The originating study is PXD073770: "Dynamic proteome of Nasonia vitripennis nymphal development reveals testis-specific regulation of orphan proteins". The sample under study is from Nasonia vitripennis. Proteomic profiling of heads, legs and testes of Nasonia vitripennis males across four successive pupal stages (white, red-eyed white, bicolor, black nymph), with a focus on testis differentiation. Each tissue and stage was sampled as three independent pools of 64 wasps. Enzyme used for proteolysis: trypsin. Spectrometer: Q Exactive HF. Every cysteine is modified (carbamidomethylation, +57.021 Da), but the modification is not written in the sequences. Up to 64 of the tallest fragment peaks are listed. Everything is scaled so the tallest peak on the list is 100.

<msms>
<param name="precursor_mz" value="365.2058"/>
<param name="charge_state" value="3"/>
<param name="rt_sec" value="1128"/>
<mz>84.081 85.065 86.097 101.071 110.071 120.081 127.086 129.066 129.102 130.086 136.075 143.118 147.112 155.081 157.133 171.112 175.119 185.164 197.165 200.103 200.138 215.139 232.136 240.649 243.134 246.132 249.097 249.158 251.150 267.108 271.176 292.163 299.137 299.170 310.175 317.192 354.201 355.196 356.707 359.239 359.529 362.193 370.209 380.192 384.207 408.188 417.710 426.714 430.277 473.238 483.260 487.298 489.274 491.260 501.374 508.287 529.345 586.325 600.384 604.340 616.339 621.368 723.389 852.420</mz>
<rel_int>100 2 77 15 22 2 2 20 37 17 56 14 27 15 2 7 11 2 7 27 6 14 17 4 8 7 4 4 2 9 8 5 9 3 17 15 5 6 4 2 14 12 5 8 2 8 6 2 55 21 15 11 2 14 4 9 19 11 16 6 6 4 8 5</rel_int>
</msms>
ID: KIEHLYYK (99%)
Mods: none | Chemical formula: C53H80N12O13 | Error: -1.1 ppm | Intensity explained: 62% | Cleavages seen: 7 of 7 | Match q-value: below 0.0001 | Protein: Eukaryotic translation initiation factor 3 subunit C (A0A7M7QF20) | Residues: 481-488 | Taxon: Nasonia vitripennis | Measured neutral mass: 1092.596 Da
Ion assignments:
imm K-NH3: 84.081
imm L/I: 86.097
imm H: 110.071
y1-H2O+: 129.102
y1-NH3+: 130.086
imm Y: 136.075
y1+: 147.112
internal IE-CO: 215.139
internal IE: 243.134
b4-NH3++: 246.132
internal EH-H2O: 249.097
internal HL: 251.150
internal EH: 267.108
y2-H2O+: 292.163
y2+: 310.175
b3-NH3+: 354.201
precursor-NH3+++: 359.529
y5++: 362.193
internal IEH: 380.192
b6-NH3++: 384.207
y6-H2O++: 417.710
y6++: 426.714
y3+: 473.238
y7++: 483.260
b4-NH3+: 491.260
b4+: 508.287
y4+: 586.325
b5-NH3+: 604.340
b5+: 621.368
y5+: 723.389
y6+: 852.420
Likely interfering peptide: GAAVIAAR, charge 2, m/z 364.72; its peaks: b2+ 129.066, y1+ 175.119, b3+ 200.103, b4+ 299.170, y3+ 317.192, y4+ 430.277, y5+ 529.345, y6+ 600.384